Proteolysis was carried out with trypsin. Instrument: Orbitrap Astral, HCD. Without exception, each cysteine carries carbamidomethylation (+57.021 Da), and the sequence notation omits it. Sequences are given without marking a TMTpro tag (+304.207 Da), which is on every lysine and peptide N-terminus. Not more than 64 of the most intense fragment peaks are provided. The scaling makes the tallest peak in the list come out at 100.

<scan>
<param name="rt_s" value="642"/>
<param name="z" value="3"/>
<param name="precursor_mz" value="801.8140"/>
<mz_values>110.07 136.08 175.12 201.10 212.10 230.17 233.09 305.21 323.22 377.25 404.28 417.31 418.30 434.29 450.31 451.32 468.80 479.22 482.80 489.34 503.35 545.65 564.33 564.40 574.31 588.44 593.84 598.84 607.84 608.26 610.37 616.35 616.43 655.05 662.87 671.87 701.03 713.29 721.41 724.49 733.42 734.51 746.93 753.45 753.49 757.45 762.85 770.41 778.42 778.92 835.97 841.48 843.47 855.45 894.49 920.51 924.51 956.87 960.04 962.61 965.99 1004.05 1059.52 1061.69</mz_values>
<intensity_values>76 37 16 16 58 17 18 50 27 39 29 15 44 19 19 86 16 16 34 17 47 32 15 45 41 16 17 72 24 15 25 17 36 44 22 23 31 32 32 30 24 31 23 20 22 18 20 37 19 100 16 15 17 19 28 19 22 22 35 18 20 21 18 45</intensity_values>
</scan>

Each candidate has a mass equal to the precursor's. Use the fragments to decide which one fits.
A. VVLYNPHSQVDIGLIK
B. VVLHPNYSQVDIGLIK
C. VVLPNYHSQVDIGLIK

Answer: B
For the b and y ions, the match counts are 15 for A, 18 for B and 15 for C.

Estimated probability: 0.99
Explained peaks: 110.07 immonium H; 136.08 immonium Y; 212.10 internal PN; 305.21 intact tag; 377.25 b4(2+); 404.28 b1; 434.29 y1-NH3; 451.32 y1; 482.80 b6(2+); 503.35 b2; 564.33 b7(2+); 564.40 y2; 588.44 a3; 598.84 b8-H2O(2+); 607.84 b8(2+); 616.43 b3; 662.87 b9-H2O(2+); 671.87 b9(2+); 721.41 b10(2+); 734.51 y4; 753.49 b4; 770.41 b11-NH3(2+); 778.92 b11(2+); 855.45 b13-NH3(2+); 894.49 y13(2+); 920.51 b14(2+); 962.61 y6; 1061.69 y7